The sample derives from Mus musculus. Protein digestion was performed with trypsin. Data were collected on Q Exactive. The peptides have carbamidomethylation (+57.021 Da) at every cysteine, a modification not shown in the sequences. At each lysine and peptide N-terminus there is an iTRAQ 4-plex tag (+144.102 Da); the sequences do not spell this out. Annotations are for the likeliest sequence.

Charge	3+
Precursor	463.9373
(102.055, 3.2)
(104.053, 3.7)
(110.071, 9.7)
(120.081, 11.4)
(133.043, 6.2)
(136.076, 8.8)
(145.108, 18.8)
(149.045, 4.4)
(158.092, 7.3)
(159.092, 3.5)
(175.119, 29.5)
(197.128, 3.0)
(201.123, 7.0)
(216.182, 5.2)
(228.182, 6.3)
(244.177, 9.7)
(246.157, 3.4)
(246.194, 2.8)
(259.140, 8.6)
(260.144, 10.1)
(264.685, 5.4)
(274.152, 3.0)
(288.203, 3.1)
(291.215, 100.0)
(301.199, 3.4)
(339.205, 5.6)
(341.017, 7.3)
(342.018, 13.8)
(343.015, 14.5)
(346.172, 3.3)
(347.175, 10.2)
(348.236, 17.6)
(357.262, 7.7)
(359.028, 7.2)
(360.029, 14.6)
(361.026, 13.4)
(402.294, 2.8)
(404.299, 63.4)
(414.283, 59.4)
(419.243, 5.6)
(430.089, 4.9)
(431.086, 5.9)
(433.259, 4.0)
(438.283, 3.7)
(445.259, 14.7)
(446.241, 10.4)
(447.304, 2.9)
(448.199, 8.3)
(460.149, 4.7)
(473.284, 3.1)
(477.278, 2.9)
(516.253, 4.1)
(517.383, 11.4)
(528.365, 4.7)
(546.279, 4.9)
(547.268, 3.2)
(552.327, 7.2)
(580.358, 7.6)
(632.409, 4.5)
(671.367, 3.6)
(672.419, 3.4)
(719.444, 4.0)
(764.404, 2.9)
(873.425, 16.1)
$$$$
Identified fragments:
| m/z | ion |
|---|---|
| 291.215 | y_1 +K |
| 404.299 | y_2 +L |
| 517.383 | y_3 +I |
| 632.409 | y_4 +D |
| 719.444 | y_5 +S |
| 244.177 | b_1 +V |
| 357.262 | b_2 +L |
| 414.283 | b_3 +G |
| 671.367 | b_5 +PC |
| 873.425 | b_7 +SD |
| 216.182 | a_1 |
| 460.149 | internal-PCSD |
| 133.043 | immonium C(cam) |
| 145.108 | cleaved tag |
Call: VLGPCSDILK, firm, 99%
Modifications: only the fixed ones | Calculated monoisotopic mass: 1388.7941 Da | Explained intensity: 47% | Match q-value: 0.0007 | Taxon: Mus musculus | Precursor neutral mass: 1388.790 Da